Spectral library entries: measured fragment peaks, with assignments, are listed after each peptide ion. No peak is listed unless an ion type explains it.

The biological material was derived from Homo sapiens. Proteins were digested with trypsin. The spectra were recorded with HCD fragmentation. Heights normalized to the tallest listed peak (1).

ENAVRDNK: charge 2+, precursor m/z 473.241
[
102.0555/0.416 [a1]
129.1026/1.000 [y1-H2O]
130.0866/0.412 [y1-NH3]
147.1130/0.388 [y1]
226.0826/0.454 [b2-H2O]
244.0931/0.191 [b2]
244.1294/0.132 [y2-NH3]
261.1558/0.826 [y2]
297.1207/0.197 [b3-H2O]
408.7211/0.117 [y7++]
464.2361/0.424 [p-H2O++]
515.2592/0.185 [y4-NH3]
532.2842/0.394 [y4]
613.3406/0.228 [y5-H2O]
631.3517/0.460 [y5]
667.3161/0.234 [b6-H2O]
685.3266/0.470 [b6]
702.3917/0.799 [y6]
799.3676/0.140 [b7]
816.4286/0.197 [y7]
]
How sure: 99%

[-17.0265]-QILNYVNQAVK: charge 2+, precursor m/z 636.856
[
129.1034/0.205 [y1-H2O]
130.0874/0.310 [y1-NH3]
136.0769/0.213 [Y immonium]
147.1138/0.312 [y1]
197.1296/0.257 [a2]
225.1249/0.049 [b2]
228.1358/0.792 [int. LN]
228.1710/0.041 [y2-H2O]
243.1104/0.267 [int. NQ]
246.1833/0.152 [y2]
250.1206/0.179 [int. NY-CO]
278.1149/0.067 [int. NY]
299.1744/0.044 [int. QAV]
310.2158/0.045 [a3]
314.1487/0.372 [int. NQA]
317.2192/0.242 [y3]
338.2108/0.242 [b3]
342.1811/0.044 [int. VNQ]
377.1841/0.040 [int. NYV]
413.2191/0.241 [int. VNQA]
424.2615/0.046 [a4]
428.2507/0.055 [y4-NH3]
452.2543/0.229 [b4]
542.2971/0.225 [y5-NH3]
559.3239/0.941 [y5]
615.3186/0.556 [b5]
641.3669/0.048 [y6-NH3]
658.3956/1.000 [y6]
821.4554/0.556 [y7]
918.4761/0.140 [y8-NH3]
935.5004/0.280 [y8]
]
How sure: 99%

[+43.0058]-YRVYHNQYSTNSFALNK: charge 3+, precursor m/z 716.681
[
243.1086/0.135 [int. NQ]
244.1289/0.203 [y2-NH3]
261.1556/0.542 [y2]
363.1777/0.192 [b2]
374.2397/0.250 [y3]
381.6877/0.326 [b5++]
438.7089/0.771 [b6++]
445.2770/0.263 [y4]
462.2455/0.188 [b3]
494.2279/0.131 [b7-NH3++]
502.7384/1.000 [b7++]
575.7602/0.089 [b8-NH3++]
584.2705/0.250 [b8++]
592.3455/0.150 [y5]
597.3161/0.151 [a4]
618.7787/0.119 [b9-H2O++]
625.3093/0.753 [b4]
627.7887/0.135 [b9++]
669.3093/0.069 [b10-H2O++]
679.3807/0.214 [y6]
711.0071/0.263 [p-NH3+++]
726.8228/0.104 [b11-NH3++]
734.3727/0.152 [a5]
735.3305/0.228 [b11++]
762.3679/0.975 [b5]
769.8442/0.347 [b12-H2O++]
770.3408/0.366 [b12-NH3++]
778.8478/0.330 [b12++]
793.4237/0.226 [y7]
843.3787/0.197 [b13-H2O++]
852.3785/0.094 [b13++]
852.8823/0.173 [b13++ M+1]
876.4105/0.415 [b6]
879.3921/0.171 [b14-NH3++]
887.8989/0.253 [b14++]
888.4016/0.403 [b14++ M+1]
894.4673/0.350 [y8]
981.5008/0.904 [y9]
1004.4705/0.159 [b7]
1144.5621/0.717 [y10]
1167.5354/0.139 [b8]
1168.5299/0.139 [b8 M+1]
1255.5977/0.146 [y11-NH3]
1272.6211/0.144 [y11]
1386.6630/0.069 [y12]
1387.6544/0.069 [y12 M+1]
]
How sure: 99%

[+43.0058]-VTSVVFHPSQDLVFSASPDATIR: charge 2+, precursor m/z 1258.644
[
143.0817/0.021 [b1]
175.1188/0.082 [y1]
226.1188/0.028 [b2-H2O]
235.1188/0.072 [int. HP]
244.1295/0.029 [b2]
257.1396/0.075 [int. FH-CO]
270.1449/0.057 [int. TSV-H2O]
285.1341/0.062 [int. FH]
288.1554/0.026 [int. TSV]
313.1504/0.312 [b3-H2O]
331.1609/0.130 [b3]
384.2043/0.072 [int. VFH]
387.2231/0.065 [int. TSVV]
402.2351/0.034 [a4]
412.2186/0.574 [b4-H2O]
428.1776/0.047 [int. PSQD]
430.2290/0.500 [b4]
460.2871/0.359 [y4]
529.2976/0.501 [b5]
541.2604/0.042 [int. PSQDL]
640.3320/0.031 [int. PSQDLV]
655.3435/0.024 [y6-NH3]
672.3666/0.084 [y6]
676.3646/0.054 [b6]
759.3959/0.054 [y7]
785.4340/0.040 [a7]
813.4233/0.061 [b7]
830.4371/0.052 [y8]
911.9608/0.071 [y17-H2O++]
912.4592/0.098 [y17-NH3++]
917.4661/0.069 [y9]
920.9712/0.045 [y17++]
1044.0381/0.025 [y19++]
1064.5380/0.164 [y10]
1163.6066/0.056 [y11]
1187.6163/0.021 [y22++]
1188.1102/0.035 [y22++ M+1]
1240.6012/0.031 [b11]
1250.1387/0.028 [p-NH3++]
1276.6870/0.176 [y12]
1391.7302/0.038 [y13]
1452.7538/0.033 [b13]
1519.7749/0.035 [y14]
1606.8086/0.110 [y15]
1685.8483/0.072 [y16-H2O]
1703.8575/1.000 [y16]
1840.9164/0.166 [y17]
1970.9620/0.027 [y18-NH3]
1987.9773/0.109 [y18]
]
How sure: 99%

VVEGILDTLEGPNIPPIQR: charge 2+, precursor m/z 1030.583
[
175.1201/0.039 [y1]
300.1579/0.033 [int. EGI]
303.1788/0.051 [y2]
385.2092/0.065 [b4]
399.2283/0.045 [y3-NH3]
470.2982/0.055 [a5]
498.2950/0.095 [b5]
513.3239/0.034 [y4]
610.3702/1.000 [y5]
827.4487/0.064 [b8]
934.5528/0.057 [y8]
991.5792/0.358 [y9]
1120.6073/0.184 [y10]
1233.6964/0.061 [y11]
1334.7457/0.045 [y12]
1449.7705/0.125 [y13]
1450.7646/0.137 [b14]
1562.8444/0.121 [y14]
]
How sure: 99%

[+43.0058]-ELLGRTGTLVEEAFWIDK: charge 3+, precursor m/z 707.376
[
147.1127/0.139 [y1]
159.0918/0.249 [W immonium]
173.0557/0.613 [b1]
201.1231/0.416 [int. VE-CO]
215.1392/0.080 [int. TL]
229.1178/0.221 [int. VE]
241.0816/0.076 [int. EE-H2O]
259.0924/0.082 [int. EE]
262.1396/0.328 [y2]
286.1395/0.599 [b2]
312.1182/0.042 [int. EEA-H2O]
330.1300/0.133 [int. EEA]
334.1543/0.136 [int. FW]
358.1615/0.095 [int. VEE]
375.2229/0.312 [y3]
399.2238/0.123 [b3]
405.1917/0.044 [int. AFW]
561.3038/0.493 [y4]
770.4185/0.079 [b7]
779.4059/0.375 [y6]
852.9404/0.044 [y15-NH3++]
853.4532/0.384 [b8-H2O]
861.4453/0.306 [y15++]
871.4635/0.562 [b8]
890.4485/0.077 [y7-H2O]
908.4528/0.387 [y7]
917.9955/0.203 [y16++]
956.5535/0.253 [a9]
966.5319/0.041 [b9-H2O]
974.5311/0.169 [y17++]
975.0374/0.231 [y17++ M+1]
984.5474/1.000 [b9]
1019.4869/0.132 [y8-H2O]
1037.4944/0.665 [y8]
1055.6248/0.128 [a10]
1083.6177/0.419 [b10]
1136.5623/0.199 [y9]
1212.6587/0.139 [b11]
]
How sure: 99%